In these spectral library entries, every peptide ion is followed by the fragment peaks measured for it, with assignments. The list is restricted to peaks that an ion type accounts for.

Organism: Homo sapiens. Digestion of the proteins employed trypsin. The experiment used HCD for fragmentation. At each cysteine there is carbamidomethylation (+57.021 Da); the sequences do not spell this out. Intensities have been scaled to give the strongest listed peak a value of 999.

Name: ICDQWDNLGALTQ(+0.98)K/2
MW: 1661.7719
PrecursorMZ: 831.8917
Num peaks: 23
129.102 107 y1-H2O
130.087 104 y1-NH3
133.043 145 immonium C(cam)
147.113 447 y1
157.133 190 int AL-CO
185.127 148 int AL
246.126 351 a2
258.145 153 y2-H2O
274.122 822 b2
276.065 516 int CD
276.154 179 y2
377.202 873 y3
389.146 181 b3
404.122 666 int CDQ
490.289 570 y4
517.209 188 b4
561.322 189 y5
618.344 999 y6
731.427 332 y7
845.476 374 y8
960.494 757 y9
1146.585 560 y10
1389.674 425 y12
How sure: secure

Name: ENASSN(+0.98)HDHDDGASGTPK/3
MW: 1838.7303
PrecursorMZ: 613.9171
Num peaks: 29
129.103 189 y1-H2O
147.113 150 y1
226.082 640 b2-H2O
226.155 251 y2-H2O
244.093 306 b2
244.166 999 y2
253.094 91 int N(+0.98)H
297.120 184 b3-H2O
488.179 81 b9-H2O 2+
489.268 215 y5
509.211 86 y15 3+
545.696 172 b10-H2O 2+
550.236 89 y11 2+
607.914 899 precursor-H2O 3+
617.325 345 y7
618.763 289 y12 2+
632.215 84 b12-NH3 2+
667.269 84 y13-H2O 2+
710.782 200 y14-H2O 2+
719.794 405 y14 2+
732.350 172 y8
754.302 319 y15-H2O 2+
763.310 545 y15 2+
789.821 205 y16-H2O 2+
790.320 217 y16-NH3 2+
798.832 544 y16 2+
847.372 163 y9
855.855 79 y17 2+
984.443 88 y10
How sure: secure

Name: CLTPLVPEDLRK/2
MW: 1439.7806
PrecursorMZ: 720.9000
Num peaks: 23
129.103 618 y1-H2O
130.087 67 y1-NH3
133.043 70 a1
147.113 182 y1
199.108 83 int TP
211.144 214 int PL
215.139 87 int LT
229.118 65 int DL
246.127 496 a2
274.122 568 b2
310.212 64 int PLV
357.159 67 b3-H2O
375.170 814 b3
411.261 69 int TPLV
416.297 247 y3
533.816 247 y9 2+
584.340 149 y10 2+
666.362 79 b6-H2O
684.375 86 b6
757.420 929 y6
856.487 157 y7
1066.626 999 y9
1167.667 215 y10
How sure: secure

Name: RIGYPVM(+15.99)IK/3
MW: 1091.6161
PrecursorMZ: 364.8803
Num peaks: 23
84.081 100 immonium K-NH3
86.097 99 immonium L/I
112.087 104 immonium R-NH3
129.102 75 y1-H2O
130.087 82 y1-NH3
136.076 999 immonium Y
147.113 87 y1
169.134 104 int PV-CO
197.129 101 int PV
242.197 28 a2
260.197 28 y2
299.219 30 a3
302.178 165 y5 2+
327.214 618 b3
343.233 33 y3-CH4SO
344.164 151 int PVM(+15.99)
407.233 137 y3
442.304 38 y4-CH4SO
462.283 280 a4
490.279 276 b4
506.303 126 y4
539.357 128 y5-CH4SO
603.351 122 y5
How sure: secure